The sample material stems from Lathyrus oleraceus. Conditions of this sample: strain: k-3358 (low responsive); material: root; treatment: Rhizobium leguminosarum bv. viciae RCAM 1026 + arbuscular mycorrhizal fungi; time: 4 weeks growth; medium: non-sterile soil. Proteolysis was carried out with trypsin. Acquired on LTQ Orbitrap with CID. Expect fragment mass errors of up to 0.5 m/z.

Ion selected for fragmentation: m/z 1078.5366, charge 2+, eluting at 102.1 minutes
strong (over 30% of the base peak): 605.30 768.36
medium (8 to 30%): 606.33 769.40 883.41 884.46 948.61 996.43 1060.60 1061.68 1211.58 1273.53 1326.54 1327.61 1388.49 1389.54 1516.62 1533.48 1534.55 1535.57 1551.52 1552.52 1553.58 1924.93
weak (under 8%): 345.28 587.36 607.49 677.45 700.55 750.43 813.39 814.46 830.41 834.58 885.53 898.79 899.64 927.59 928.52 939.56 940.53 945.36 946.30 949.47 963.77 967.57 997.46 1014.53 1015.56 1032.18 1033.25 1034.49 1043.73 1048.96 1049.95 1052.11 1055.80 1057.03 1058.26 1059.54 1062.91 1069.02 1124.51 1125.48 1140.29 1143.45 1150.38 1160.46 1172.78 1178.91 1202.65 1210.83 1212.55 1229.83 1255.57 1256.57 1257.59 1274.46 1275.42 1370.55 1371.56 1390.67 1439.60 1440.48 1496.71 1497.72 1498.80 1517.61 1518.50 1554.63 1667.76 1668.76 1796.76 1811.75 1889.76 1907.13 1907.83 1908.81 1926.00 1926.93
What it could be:
- FIVENGGLDSQIDYPYLGR (0.99)
Modified residues: none | Formula: C98H146N24O31 | Calculated mass: 2155.0586 Da | Cleavages seen: 14 of 18 | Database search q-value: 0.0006 | Residues whose order the peaks leave open: F1-I2, N5-G6, P15-Y16, G18-R19
Marked peaks:
605.30 y(5)
768.36 y(6)
883.41 y(7)
1551.52 b(14)
606.33 y(5) 13C
1534.55 b(14)-NH3
1552.52 b(14) 13C
1388.49 b(13)
1326.54 y(11)
1211.58 y(10)
996.43 y(8)
769.40 y(6) 13C
884.46 y(7) 13C
1273.53 b(12)
1389.54 b(13) 13C
1535.57 b(14)-NH3 13C
1924.93 b(17)
948.61 y(17)++
1327.61 y(11) 13C
1212.55 y(10) 13C
1926.00 b(17) 13C
813.39 b(8)-NH3
1274.46 b(12) 13C
1256.57 b(12)-NH3
997.46 y(8) 13C
945.36 b(9)
1124.51 y(9)
1667.76 y(15)
1160.46 b(11)
1497.72 y(13) 13C
1371.56 b(13)-NH3
1668.76 y(15) 13C
1496.71 y(13)
1125.48 y(9) 13C
1143.45 b(11)-NH3
1907.83 b(17)-NH3
1257.59 b(12)-NH3 13C
1014.53 b(10)-H2O
1255.57 b(12)-H2O
814.46 b(8)-NH3 13C
1908.81 b(17)-NH3 13C
946.30 b(9) 13C
345.28 y(3)
1370.55 b(13)-H2O
830.41 b(8)
1015.56 b(10)-H2O 13C
1811.75 b(16)
1796.76 y(16)
1439.60 y(12)